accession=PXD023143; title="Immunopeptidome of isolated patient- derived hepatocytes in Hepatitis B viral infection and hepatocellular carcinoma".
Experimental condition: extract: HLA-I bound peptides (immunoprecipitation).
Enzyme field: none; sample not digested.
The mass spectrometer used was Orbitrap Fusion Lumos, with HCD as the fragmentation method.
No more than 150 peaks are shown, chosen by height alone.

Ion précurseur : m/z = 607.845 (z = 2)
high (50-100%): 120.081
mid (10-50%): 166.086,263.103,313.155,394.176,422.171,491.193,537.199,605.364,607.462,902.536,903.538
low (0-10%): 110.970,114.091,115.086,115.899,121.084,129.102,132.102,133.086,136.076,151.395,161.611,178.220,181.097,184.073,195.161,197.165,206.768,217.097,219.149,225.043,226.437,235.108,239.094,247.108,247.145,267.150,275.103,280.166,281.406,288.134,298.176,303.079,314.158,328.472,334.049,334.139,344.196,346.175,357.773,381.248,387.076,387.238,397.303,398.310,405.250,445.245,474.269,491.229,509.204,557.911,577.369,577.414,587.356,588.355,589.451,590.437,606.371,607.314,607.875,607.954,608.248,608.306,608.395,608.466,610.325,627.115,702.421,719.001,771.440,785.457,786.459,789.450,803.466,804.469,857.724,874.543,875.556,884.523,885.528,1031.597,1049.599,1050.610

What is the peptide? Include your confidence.
#1 KYLSIPTVFF: very high, 99%

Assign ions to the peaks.
166.086 -> y1, 313.155 -> y2, 610.325 -> y5, 405.250 -> b3, 605.364 -> b5, 702.421 -> b6, 803.466 -> b7, 902.536 -> b8, 1049.599 -> b9, 387.238 -> b3-H2O, 474.269 -> b4-H2O, 587.356 -> b5-H2O, 785.457 -> b7-H2O, 884.523 -> b8-H2O, 1031.597 -> b9-H2O, 577.369 -> a5, 874.543 -> a8, 219.149 -> int(VF-CO), 247.145 -> int(VF), 280.166 -> int(SIP-H2O), 298.176 -> int(SIP), 445.245 -> int(PTVF), 120.081 -> imm F, 136.076 -> imm Y, 121.084 -> imm F iso1, 314.158 -> y2 iso1, 588.355 -> b5-H2O iso1, 606.371 -> b5 iso1, 786.459 -> b7-H2O iso1, 804.469 -> b7 iso1, 885.528 -> b8-H2O iso1, 903.538 -> b8 iso1, 1050.610 -> b9 iso1

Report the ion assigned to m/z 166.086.
The ion y1 gives the peak at m/z 166.086; it corresponds to the last residue (F), charge 1+.